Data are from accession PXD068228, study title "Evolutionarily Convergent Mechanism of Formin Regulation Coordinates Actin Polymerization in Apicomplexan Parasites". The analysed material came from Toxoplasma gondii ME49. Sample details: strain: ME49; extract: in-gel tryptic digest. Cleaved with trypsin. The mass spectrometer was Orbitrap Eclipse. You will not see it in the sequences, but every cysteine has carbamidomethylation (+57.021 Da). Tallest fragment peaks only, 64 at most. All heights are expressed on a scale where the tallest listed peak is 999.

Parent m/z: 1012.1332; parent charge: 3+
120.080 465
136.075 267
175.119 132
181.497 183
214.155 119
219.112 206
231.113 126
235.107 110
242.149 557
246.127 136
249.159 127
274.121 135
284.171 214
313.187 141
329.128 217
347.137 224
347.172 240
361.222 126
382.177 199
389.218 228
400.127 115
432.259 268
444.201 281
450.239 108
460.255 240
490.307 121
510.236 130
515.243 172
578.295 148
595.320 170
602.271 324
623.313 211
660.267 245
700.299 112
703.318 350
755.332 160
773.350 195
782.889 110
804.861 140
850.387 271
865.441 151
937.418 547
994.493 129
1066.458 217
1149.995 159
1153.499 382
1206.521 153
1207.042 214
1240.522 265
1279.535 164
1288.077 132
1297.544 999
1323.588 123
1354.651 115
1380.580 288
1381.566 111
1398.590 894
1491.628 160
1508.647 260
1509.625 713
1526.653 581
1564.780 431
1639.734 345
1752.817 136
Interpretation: AGIFAYLEEQCLIQTGSSESFTSACHK 0.99
Elemental formula: C131H200N34O45S2
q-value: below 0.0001
Source protein: Myosin H (TGME49_243250, A0A125YQD4)
Location: 525-551
Protein's organism: Toxoplasma gondii
Residues the ladder does not order: A1-I3, Q10-C11, H26-K27
What each peak is:
y2 +HK: 284.171
y3 +C: 444.201
y4 +A: 515.243
y5 +S: 602.271
y6 +T: 703.318
y7 +F: 850.387
y8 +S: 937.418
y9 +E: 1066.458
y10 +S: 1153.499
y11 +S: 1240.522
y12 +G: 1297.544
y13 +T: 1398.590
y14 +Q: 1526.653
y15 +I: 1639.734
y16 +L: 1752.817
y20++: 1149.995
y22++ +YL: 1288.077
y23++ +A: 1323.588
b3 +AGI: 242.149
b4 +F: 389.218
b5 +A: 460.255
b6 +Y: 623.313
b8 +LE: 865.441
b9 +E: 994.493
y12-H2O: 1279.535
y13-H2O: 1380.580
y13-NH3: 1381.566
y14-H2O: 1508.647
y14-NH3: 1509.625
a3: 214.155
a4: 361.222
a5: 432.259
a6: 595.320
int. FA: 219.112
int. AY: 235.107
int. CL-CO: 246.127
int. CL: 274.121
int. FAY: 382.177
imm F: 120.080
imm Y: 136.075